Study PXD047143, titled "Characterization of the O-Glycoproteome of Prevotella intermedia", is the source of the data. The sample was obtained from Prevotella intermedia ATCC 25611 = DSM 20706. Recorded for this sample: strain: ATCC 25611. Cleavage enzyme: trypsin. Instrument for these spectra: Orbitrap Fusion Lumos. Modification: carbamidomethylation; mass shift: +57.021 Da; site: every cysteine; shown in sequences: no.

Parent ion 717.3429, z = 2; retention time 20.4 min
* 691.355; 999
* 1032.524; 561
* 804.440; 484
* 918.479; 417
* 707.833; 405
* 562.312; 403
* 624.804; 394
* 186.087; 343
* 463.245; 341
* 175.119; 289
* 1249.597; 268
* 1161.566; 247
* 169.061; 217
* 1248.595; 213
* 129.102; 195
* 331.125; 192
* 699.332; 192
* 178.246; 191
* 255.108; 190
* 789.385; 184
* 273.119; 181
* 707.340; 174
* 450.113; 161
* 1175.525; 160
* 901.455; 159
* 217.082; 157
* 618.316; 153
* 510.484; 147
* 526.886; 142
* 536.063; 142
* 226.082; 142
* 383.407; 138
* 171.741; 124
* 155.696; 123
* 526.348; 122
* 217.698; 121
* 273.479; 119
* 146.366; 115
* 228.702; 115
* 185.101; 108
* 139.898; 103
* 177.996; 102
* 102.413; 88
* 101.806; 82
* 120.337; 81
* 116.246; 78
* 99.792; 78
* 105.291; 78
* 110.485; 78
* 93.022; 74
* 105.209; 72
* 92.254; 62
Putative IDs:
* ANSENNIEVCKR: very strong
Mods: only the fixed ones
Calculated mass: 1432.6729 Da
Error: -1.1 ppm
Matched intensity: 58%
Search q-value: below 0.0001
Observed mass: 1432.671 Da
Ion assignments:
* 691.355; 999 "y5"
* 1032.524; 561 "y8"
* 804.440; 484 "y6"
* 918.479; 417 "y7"
* 707.833; 405 "unknown"
* 562.312; 403 "y4"
* 624.804; 394 "y10²⁺"
* 186.087; 343 "b2"
* 463.245; 341 "y3"
* 175.119; 289 "y1"
* 1249.597; 268 "y10+i"
* 1161.566; 247 "y9"
* 169.061; 217 "b2-NH3"
* 1248.595; 213 "y10"
* 129.102; 195 "unknown"
* 331.125; 192 "internal NSE"
* 699.332; 192 "unknown"
* 178.246; 191 "unknown"
* 255.108; 190 "b3-H2O"
* 789.385; 184 "unknown"
* 273.119; 181 "b3"
* 707.340; 174 "unknown"
* 450.113; 161 "unknown"
* 1175.525; 160 "unknown"
* 901.455; 159 "y7-NH3"
* 217.082; 157 "internal SE"
* 618.316; 153 "unknown"
* 510.484; 147 "unknown"
* 526.886; 142 "unknown"
* 536.063; 142 "unknown"
* 226.082; 142 "unknown"
* 383.407; 138 "unknown"
* 171.741; 124 "unknown"
* 155.696; 123 "unknown"
* 526.348; 122 "unknown"
* 217.698; 121 "unknown"
* 273.479; 119 "unknown"
* 146.366; 115 "unknown"
* 228.702; 115 "unknown"
* 185.101; 108 "unknown"
* 139.898; 103 "unknown"
* 177.996; 102 "unknown"
* 102.413; 88 "unknown"
* 101.806; 82 "unknown"
* 120.337; 81 "unknown"
* 116.246; 78 "unknown"
* 99.792; 78 "unknown"
* 105.291; 78 "unknown"
* 110.485; 78 "unknown"
* 93.022; 74 "unknown"
* 105.209; 72 "unknown"
* 92.254; 62 "unknown"